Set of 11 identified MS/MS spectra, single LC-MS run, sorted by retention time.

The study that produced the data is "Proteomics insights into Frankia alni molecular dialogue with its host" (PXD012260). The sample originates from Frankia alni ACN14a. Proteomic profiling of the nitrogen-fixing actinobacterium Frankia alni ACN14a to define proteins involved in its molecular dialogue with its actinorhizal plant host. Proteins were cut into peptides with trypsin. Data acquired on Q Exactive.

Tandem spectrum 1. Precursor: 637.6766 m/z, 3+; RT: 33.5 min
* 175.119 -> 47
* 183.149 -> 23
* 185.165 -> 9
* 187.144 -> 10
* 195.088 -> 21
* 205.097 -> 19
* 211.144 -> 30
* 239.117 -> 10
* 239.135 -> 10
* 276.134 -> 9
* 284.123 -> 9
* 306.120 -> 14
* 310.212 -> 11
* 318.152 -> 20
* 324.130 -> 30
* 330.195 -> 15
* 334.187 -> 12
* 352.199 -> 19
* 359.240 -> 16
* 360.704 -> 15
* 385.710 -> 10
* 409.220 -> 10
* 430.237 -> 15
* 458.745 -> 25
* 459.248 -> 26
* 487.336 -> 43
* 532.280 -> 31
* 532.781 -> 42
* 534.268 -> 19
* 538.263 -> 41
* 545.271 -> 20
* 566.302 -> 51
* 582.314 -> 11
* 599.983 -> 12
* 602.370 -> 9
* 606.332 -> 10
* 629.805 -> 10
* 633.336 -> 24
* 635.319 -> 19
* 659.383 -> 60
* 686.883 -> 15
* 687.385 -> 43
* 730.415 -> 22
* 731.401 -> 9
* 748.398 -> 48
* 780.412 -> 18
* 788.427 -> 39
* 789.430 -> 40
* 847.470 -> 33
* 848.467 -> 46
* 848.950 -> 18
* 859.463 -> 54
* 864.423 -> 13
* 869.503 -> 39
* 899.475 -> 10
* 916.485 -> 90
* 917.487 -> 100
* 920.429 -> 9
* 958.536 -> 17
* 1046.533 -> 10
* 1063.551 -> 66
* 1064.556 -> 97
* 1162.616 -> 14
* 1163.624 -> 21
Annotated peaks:
175.119  y1
359.240  y3
487.336  y4
659.383  y6
330.195  y6^2
788.427  y7
859.463  y8
430.237  y8^2
916.485  y9
458.745  y9^2
1063.551  y10
532.280  y10^2
1162.616  y11
686.883  y13^2
352.199  b3
409.220  b4
538.263  b5
635.319  b6
748.398  b7
847.470  b8
385.710  y7-H2O^2
1046.533  y10-NH3
334.187  b3-H2O
187.144  a2
183.149  PL-CO internal
195.088  HG internal
205.097  FG internal
211.144  PL internal
276.134  FGA internal
284.123  GEP internal
306.120  HGE-H2O internal
310.212  PLV internal
324.130  HGE internal
459.248  y9^2 isotope
532.781  y10^2 isotope
687.385  y13^2 isotope
789.430  y7 isotope
848.467  b8 isotope
917.487  y9 isotope
1064.556  y10 isotope
1163.624  y11 isotope
Sequence: LTHGEPLVFGAEGDKAIR isolated at M+1
Match probability: 99%
Runners-up: n/a
Calculated monoisotopic mass: 1909.0058 Da
Neutral mass: 1910.008 Da (M+1 peak)

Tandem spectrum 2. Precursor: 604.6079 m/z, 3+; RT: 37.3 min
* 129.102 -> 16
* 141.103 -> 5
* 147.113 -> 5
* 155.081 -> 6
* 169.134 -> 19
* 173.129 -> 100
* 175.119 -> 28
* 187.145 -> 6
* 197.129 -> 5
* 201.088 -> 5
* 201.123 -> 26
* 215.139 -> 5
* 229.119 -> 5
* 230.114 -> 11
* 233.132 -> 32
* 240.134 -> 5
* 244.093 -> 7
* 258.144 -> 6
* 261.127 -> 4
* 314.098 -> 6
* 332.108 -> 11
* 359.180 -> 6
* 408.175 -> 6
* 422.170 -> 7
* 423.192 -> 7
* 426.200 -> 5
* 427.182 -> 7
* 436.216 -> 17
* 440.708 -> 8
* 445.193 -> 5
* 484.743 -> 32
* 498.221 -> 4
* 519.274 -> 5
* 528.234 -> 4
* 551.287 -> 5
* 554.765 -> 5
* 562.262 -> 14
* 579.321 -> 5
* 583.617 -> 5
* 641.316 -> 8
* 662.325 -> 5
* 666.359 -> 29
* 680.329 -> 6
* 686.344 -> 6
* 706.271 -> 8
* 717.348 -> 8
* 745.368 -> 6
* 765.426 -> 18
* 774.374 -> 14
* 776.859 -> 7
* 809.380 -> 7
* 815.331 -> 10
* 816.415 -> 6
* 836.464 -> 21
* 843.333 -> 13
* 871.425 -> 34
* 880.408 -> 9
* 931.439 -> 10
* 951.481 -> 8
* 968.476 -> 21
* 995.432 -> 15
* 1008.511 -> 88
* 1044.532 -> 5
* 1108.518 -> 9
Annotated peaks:
175.119  y1
717.348  y5
359.180  y5^2
774.374  y6
871.425  y7
436.216  y7^2
968.476  y8
484.743  y8^2
706.271  b6
843.333  b7
422.170  b7^2
Sequence: GC[+57.0215]GHFFHPPGPVC[+57.0215]WR isolated at M+1
Match probability: 90%
Runners-up: n/a
Calculated monoisotopic mass: 1809.7980 Da
Neutral mass: 1810.802 Da (M+1 peak)

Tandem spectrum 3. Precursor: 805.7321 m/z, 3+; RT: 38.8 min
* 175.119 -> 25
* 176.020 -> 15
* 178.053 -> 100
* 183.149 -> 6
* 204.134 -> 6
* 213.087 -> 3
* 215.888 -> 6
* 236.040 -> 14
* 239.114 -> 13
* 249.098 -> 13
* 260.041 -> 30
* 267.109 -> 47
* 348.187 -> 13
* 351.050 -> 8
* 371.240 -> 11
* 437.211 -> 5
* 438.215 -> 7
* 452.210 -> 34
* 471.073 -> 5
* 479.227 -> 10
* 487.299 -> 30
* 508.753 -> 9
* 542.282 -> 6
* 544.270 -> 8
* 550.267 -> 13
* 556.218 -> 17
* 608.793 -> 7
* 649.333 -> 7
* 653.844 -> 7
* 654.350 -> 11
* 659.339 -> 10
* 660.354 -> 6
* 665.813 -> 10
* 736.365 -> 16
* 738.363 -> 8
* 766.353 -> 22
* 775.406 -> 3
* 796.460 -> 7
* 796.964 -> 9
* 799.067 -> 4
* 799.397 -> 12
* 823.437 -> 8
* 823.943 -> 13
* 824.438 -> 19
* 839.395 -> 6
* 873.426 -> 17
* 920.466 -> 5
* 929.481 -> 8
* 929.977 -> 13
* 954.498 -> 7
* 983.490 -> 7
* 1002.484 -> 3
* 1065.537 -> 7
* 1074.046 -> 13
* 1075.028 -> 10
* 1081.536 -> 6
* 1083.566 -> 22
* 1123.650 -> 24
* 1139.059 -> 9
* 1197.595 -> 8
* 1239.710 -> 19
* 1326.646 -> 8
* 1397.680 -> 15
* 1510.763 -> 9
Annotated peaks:
204.134  y2
348.187  y4
479.227  y5
550.267  y6
649.333  y7
736.365  y8
873.426  y9
437.211  y9^2
1083.566  y11
542.282  y11^2
1197.595  y12
1326.646  y13
1397.680  y14
1510.763  y15
929.481  y18^2
1074.046  y21^2
267.109  b2
556.218  b5
766.353  b7
452.210  b8^2
508.753  b9^2
544.270  b10^2
608.793  b11^2
665.813  b12^2
249.098  b2-H2O
239.114  a2
738.363  a7
799.067  precursor-H2O^3
799.397  precursor-H2O^3 isotope
929.977  y18^2 isotope
Sequence: HETGMPIHIAENPLHSVAMGSGK isolated at M+2
Match probability: 99%
Runners-up: n/a
Calculated monoisotopic mass: 2412.1678 Da
Neutral mass: 2414.174 Da (M+2 peak)

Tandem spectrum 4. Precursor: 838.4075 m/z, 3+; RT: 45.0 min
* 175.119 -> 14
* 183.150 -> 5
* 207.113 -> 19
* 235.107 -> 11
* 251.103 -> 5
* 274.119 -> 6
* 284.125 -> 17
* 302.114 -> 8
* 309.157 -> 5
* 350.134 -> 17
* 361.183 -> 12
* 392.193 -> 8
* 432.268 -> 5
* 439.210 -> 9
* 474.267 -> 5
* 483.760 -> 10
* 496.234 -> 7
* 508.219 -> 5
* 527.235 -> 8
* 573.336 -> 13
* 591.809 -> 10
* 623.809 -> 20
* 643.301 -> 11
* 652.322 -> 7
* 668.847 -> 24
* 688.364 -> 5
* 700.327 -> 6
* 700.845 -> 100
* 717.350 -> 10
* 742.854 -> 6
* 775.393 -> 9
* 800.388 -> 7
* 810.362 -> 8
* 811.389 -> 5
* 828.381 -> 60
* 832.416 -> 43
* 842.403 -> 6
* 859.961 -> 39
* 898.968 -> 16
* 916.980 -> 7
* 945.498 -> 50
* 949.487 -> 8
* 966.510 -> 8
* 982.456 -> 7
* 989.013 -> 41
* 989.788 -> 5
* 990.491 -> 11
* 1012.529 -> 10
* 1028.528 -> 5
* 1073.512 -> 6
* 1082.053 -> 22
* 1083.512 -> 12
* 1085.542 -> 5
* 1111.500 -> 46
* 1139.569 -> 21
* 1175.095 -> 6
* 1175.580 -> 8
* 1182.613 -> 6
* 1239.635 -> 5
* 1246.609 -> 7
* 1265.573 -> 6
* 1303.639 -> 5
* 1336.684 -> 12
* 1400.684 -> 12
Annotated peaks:
175.119  y1
361.183  y3
474.267  y4
573.336  y5
688.364  y6
775.393  y7
832.416  y8
945.498  y9
1246.609  y12
623.809  y12^2
1303.639  y13
652.322  y13^2
1400.684  y14
700.845  y14^2
842.403  y17^2
439.210  b4
496.234  b5
643.301  b6
700.327  b7
828.381  b8
982.456  b10
1111.500  b11
1265.573  b13
1182.613  y12-CH4SO
591.809  y12-CH4SO^2
1239.635  y13-CH4SO
1336.684  y14-CH4SO
668.847  y14-CH4SO^2
800.388  a8
284.125  PGE internal
302.114  PGM[+15.9949] internal
309.157  PGPG internal
Sequence: AMVHGFGQPGEPGPGM[+15.9949]LGSDVIGER isolated at M+2
Match probability: 85%
Runners-up: AMVHGFGQPGEPGP[+15.9949]GMLGSDVIGER isolated at M+2 (5%)
Same sequence; the site is what is uncertain.
Calculated monoisotopic mass: 2510.1682 Da
Neutral mass: 2512.201 Da (M+2 peak)

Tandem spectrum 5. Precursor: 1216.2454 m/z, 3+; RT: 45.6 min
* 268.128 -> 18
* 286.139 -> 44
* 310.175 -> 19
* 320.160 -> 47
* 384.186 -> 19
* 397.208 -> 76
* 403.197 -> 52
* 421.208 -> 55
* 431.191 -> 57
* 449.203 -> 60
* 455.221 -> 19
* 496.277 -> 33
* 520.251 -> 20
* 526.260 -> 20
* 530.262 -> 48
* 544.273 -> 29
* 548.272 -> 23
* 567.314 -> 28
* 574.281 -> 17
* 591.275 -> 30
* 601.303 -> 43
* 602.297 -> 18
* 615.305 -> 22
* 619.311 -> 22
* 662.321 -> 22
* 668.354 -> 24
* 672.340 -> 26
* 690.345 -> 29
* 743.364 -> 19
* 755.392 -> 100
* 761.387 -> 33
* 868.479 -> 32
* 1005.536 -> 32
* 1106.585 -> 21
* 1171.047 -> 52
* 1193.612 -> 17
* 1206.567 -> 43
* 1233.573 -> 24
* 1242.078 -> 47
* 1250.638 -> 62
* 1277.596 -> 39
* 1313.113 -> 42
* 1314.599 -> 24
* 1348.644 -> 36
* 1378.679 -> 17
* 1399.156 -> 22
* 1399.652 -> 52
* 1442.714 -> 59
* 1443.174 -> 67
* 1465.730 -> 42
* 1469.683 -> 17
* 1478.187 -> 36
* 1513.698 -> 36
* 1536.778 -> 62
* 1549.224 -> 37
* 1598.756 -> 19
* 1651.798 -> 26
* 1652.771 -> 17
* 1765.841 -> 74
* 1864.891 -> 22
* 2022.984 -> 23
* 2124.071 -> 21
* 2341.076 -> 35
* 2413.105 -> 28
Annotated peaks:
310.175  y2
397.208  y3
496.277  y4
567.314  y5
668.354  y6
755.392  y7
868.479  y8
1005.536  y9
1106.585  y10
1193.612  y11
1250.638  y12
1378.679  y13
1465.730  y14
1536.778  y15
1651.798  y16
1765.841  y17
1864.891  y18
2022.984  y20
2341.076  y23
1171.047  y23^2
1206.567  y24^2
1242.078  y25^2
1277.596  y26^2
1313.113  y27^2
1348.644  y28^2
1399.156  y29^2
1478.187  y31^2
1513.698  y32^2
1549.224  y33^2
1598.756  y34^2
286.139  b3
449.203  b4
548.272  b5
619.311  b6
690.345  b7
761.387  b8
1233.573  y25-NH3^2
1469.683  y31-NH3^2
268.128  b3-H2O
431.191  b4-H2O
530.262  b5-H2O
601.303  b6-H2O
672.340  b7-H2O
743.364  b8-H2O
421.208  a4
320.160  VGY internal
1399.652  y29^2 isotope
Sequence: EVGYVAAASTAAAAAGC[+57.0215]TGTVNDASQGSTHISTAVSYK isolated at M+2
Match probability: 99%
Runners-up: n/a
Calculated monoisotopic mass: 3643.7060 Da
Neutral mass: 3645.714 Da (M+2 peak)

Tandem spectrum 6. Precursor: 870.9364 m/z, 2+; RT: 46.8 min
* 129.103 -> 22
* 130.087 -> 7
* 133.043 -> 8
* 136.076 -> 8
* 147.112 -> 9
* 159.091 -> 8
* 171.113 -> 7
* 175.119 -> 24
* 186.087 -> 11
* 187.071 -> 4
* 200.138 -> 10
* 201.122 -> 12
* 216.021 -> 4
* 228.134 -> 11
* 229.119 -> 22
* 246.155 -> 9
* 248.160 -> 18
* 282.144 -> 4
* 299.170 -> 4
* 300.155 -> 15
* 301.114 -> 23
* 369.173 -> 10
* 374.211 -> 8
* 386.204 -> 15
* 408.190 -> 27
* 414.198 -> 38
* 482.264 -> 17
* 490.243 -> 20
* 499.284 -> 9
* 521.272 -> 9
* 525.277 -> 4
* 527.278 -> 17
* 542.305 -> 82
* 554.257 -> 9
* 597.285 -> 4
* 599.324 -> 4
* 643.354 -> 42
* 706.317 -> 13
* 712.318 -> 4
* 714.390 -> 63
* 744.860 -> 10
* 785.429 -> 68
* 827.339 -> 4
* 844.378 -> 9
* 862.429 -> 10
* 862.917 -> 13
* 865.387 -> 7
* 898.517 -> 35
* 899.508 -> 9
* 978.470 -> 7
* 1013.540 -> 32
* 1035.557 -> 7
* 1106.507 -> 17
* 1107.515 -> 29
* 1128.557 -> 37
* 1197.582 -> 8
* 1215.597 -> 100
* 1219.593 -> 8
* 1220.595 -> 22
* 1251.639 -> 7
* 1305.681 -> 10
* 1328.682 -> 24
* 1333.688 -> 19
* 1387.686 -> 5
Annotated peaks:
147.112  y1
248.160  y2
408.190  y3
521.272  y4
490.243  b4
706.317  b6
1106.507  b10
1219.593  b11
129.103  y1-H2O
130.087  y1-NH3
133.043  immonium C(cam)
1107.515  b10 isotope
1220.595  b11 isotope
Sequence: RFADTDTGLELLC[+57.0215]TK isolated at M+1
Match probability: 90%
Runners-up: n/a
Calculated monoisotopic mass: 1738.8560 Da
Neutral mass: 1739.858 Da (M+1 peak)

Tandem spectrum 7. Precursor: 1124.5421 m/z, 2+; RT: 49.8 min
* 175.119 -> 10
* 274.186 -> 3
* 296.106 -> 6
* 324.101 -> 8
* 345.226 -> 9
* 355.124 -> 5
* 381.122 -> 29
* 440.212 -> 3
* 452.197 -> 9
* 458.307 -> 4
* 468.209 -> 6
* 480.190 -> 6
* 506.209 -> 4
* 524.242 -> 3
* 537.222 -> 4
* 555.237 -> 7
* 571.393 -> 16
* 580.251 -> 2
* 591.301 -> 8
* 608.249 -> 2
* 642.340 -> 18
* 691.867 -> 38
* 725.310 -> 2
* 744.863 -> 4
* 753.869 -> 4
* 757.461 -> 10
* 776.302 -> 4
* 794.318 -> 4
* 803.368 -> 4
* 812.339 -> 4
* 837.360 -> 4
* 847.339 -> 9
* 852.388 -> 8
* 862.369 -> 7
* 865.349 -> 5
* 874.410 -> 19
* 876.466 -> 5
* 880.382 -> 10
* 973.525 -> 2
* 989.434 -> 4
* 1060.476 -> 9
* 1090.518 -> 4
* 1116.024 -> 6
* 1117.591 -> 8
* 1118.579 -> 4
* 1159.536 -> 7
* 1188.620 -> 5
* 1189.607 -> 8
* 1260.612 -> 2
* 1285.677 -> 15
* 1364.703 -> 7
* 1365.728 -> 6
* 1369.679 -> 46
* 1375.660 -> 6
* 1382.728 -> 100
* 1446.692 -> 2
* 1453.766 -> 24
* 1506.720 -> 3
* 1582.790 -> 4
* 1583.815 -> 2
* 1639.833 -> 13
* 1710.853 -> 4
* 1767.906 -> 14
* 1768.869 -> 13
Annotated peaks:
175.119  y1
274.186  y2
345.226  y3
458.307  y4
571.393  y5
757.461  y7
973.525  y9
1117.591  y11
1188.620  y12
1285.677  y13
1382.728  y14
691.867  y14^2
1453.766  y15
1582.790  y16
1639.833  y17
1710.853  y18
1767.906  y19
324.101  b2
381.122  b3
480.190  b4
537.222  b5
608.249  b6
794.318  b8
865.349  b9
1364.703  y14-H2O
776.302  b8-H2O
847.339  b9-H2O
296.106  a2
452.197  a4
580.251  a6
837.360  a9
Sequence: C[+57.0215]YGVGAGEAPPAGSTDADILAVR isolated at M+1
Match probability: 99%
Runners-up: n/a
Calculated monoisotopic mass: 2246.0637 Da
Neutral mass: 2247.070 Da (M+1 peak)

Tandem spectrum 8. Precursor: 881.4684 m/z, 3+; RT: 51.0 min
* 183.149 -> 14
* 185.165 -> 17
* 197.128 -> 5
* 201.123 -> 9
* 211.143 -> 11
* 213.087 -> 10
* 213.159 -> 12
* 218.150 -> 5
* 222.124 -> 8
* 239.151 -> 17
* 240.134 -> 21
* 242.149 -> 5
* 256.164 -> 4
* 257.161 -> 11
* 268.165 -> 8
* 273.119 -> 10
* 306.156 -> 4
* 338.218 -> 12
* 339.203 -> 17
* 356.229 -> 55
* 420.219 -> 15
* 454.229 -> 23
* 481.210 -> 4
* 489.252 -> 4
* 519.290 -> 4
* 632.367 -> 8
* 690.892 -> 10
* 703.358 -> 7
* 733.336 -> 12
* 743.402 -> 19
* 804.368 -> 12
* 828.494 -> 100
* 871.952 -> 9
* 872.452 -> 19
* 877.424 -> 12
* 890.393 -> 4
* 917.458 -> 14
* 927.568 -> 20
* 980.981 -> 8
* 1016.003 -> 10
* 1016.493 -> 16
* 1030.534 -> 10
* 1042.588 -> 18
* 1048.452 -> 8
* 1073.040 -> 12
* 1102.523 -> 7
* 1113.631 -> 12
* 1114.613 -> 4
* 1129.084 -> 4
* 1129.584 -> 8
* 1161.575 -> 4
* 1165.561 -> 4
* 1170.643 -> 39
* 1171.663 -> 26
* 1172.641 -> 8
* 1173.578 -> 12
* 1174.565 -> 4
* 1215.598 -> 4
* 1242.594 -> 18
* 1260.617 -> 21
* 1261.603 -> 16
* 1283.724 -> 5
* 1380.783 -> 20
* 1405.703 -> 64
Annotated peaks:
420.219  y4
519.290  y5
632.367  y6
828.494  y8
927.568  y9
1042.588  y10
1113.631  y11
1170.643  y12
1283.724  y13
1380.783  y14
690.892  y14^2
213.159  b2
877.424  b8
1102.523  b10
1173.578  b11
1260.617  b12
1242.594  b12-H2O
185.165  a2
242.149  LGA internal
268.165  PLG internal
306.156  PAH internal
339.203  PLGA internal
454.229  PLGAD internal
Sequence: VLPAHPM[+15.9949]DPQASPLGADVPVLVGSTR isolated at M+2
Match probability: 95%
Runners-up: n/a
Calculated monoisotopic mass: 2639.3741 Da
Neutral mass: 2641.383 Da (M+2 peak)

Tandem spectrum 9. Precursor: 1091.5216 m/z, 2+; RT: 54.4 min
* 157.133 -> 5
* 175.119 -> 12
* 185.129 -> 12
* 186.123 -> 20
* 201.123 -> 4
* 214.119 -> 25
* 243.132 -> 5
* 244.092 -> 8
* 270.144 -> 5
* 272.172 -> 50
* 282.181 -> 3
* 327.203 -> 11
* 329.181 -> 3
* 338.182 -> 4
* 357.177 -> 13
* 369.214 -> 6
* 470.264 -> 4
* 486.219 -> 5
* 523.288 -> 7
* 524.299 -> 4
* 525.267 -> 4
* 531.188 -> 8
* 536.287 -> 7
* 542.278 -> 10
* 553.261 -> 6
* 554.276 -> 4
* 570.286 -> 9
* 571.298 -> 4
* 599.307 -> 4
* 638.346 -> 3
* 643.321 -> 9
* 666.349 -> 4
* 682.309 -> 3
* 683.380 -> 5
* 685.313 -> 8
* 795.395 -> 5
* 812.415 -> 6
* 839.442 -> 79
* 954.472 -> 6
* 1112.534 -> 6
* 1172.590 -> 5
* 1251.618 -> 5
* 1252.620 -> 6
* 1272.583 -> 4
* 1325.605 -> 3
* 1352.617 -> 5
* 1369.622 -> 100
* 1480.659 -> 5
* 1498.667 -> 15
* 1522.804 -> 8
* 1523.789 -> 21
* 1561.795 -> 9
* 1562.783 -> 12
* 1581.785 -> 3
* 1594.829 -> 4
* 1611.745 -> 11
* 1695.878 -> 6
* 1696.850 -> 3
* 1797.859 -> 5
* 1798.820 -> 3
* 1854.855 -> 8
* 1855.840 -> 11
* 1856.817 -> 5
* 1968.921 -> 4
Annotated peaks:
175.119  y1
338.182  y2
542.278  y4
643.321  y5
839.442  y7
954.472  y8
1112.534  y10
1272.583  y11
1369.622  y12
685.313  y12^2
1498.667  y13
1611.745  y14
1854.855  y17
214.119  b2
327.203  b3
570.286  b6
683.380  b7
812.415  b8
1480.659  y13-H2O
553.261  b6-NH3
666.349  b7-NH3
795.395  b8-NH3
186.123  a2
201.123  VT internal
243.132  EL internal
244.092  GGE internal
357.177  LGGE internal
531.188  PC[+57.0215]GTD internal
Sequence: NVLGGELEPC[+57.0215]GTDPVTGFYR isolated at M+1
Match probability: 99%
Runners-up: n/a
Calculated monoisotopic mass: 2180.0208 Da
Neutral mass: 2181.029 Da (M+1 peak)

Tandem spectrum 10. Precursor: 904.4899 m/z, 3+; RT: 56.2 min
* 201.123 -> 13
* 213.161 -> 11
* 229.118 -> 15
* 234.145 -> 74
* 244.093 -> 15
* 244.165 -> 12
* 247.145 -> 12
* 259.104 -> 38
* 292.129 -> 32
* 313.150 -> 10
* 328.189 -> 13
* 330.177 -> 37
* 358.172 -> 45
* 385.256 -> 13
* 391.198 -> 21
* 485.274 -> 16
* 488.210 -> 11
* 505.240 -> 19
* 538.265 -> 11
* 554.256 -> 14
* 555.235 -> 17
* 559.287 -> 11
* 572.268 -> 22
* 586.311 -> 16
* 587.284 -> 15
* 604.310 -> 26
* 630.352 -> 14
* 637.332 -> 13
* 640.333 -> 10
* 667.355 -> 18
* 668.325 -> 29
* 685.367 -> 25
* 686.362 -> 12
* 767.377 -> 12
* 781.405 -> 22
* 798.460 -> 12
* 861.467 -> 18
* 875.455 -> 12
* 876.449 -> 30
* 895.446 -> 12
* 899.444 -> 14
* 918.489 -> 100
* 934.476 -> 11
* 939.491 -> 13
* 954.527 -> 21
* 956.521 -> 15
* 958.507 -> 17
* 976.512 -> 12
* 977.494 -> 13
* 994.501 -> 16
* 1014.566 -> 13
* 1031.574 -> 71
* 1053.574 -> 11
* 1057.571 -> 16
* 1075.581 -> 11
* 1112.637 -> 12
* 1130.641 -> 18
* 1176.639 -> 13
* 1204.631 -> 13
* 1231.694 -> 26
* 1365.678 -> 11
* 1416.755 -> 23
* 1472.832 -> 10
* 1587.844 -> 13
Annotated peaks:
234.145  y2
861.467  y8
918.489  y9
1031.574  y10
1130.641  y11
1231.694  y12
1472.832  y15
1587.844  y16
1053.574  y20^2
1176.639  y22^2
259.104  b3
358.172  b4
505.240  b5
604.310  b6
767.377  b7
994.501  b9
1365.678  b13
1112.637  y11-H2O
488.210  b5-NH3
587.284  b6-NH3
781.405  b15-H2O^2
330.177  a4
201.123  TV internal
213.161  VL internal
229.118  DL internal
244.093  N[+0.9840]GA internal
247.145  VF internal
292.129  YQ internal
391.198  VYQ internal
538.265  FVYQ internal
Sequence: GSNVFVYQVKN[+0.9840]GAITVLGNTADLIKS isolated at M+2
Match probability: 90%
Runners-up: n/a
Calculated monoisotopic mass: 2708.4385 Da
Neutral mass: 2710.448 Da (M+2 peak)

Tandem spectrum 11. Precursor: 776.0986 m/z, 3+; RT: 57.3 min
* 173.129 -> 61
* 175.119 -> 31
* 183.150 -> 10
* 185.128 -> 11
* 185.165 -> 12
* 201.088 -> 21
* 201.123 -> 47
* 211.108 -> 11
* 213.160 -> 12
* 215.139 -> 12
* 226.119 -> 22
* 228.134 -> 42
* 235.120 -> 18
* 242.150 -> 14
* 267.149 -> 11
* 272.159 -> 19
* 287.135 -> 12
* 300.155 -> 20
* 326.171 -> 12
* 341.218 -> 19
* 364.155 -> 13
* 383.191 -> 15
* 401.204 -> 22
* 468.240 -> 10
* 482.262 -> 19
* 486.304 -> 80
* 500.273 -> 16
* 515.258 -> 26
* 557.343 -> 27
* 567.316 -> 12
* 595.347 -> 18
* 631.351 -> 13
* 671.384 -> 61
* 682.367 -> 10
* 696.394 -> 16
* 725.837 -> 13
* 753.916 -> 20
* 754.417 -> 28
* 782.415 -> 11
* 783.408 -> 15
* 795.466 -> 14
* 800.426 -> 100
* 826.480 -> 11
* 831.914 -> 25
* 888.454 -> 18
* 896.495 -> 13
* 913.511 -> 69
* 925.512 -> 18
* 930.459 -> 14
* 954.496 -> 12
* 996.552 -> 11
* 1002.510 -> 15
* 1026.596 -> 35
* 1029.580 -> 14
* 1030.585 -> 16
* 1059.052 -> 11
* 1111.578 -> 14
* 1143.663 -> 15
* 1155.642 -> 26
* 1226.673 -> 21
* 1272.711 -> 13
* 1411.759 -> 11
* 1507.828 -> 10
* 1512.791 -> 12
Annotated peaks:
175.119  y1
486.304  y4
557.343  y5
671.384  y6
800.426  y7
913.511  y8
1026.596  y9
1155.642  y10
1226.673  y11
1411.759  y13
1512.791  y14
201.123  b2
272.159  b3
401.204  b4
500.273  b5
782.415  y7-H2O
783.408  y7-NH3
383.191  b4-H2O
482.262  b5-H2O
595.347  b6-H2O
696.394  b7-H2O
795.466  b8-H2O
1507.828  b15-H2O
173.129  a2
185.165  VL-CO internal
201.088  AE internal
213.160  VL internal
215.139  LT internal
287.135  TGQ internal
300.155  VAE internal
Sequence: TVAEVLTVTGQAELLENAPTLR isolated at M+1
Match probability: 99%
Runners-up: n/a
Calculated monoisotopic mass: 2324.2587 Da
Neutral mass: 2325.274 Da (M+1 peak)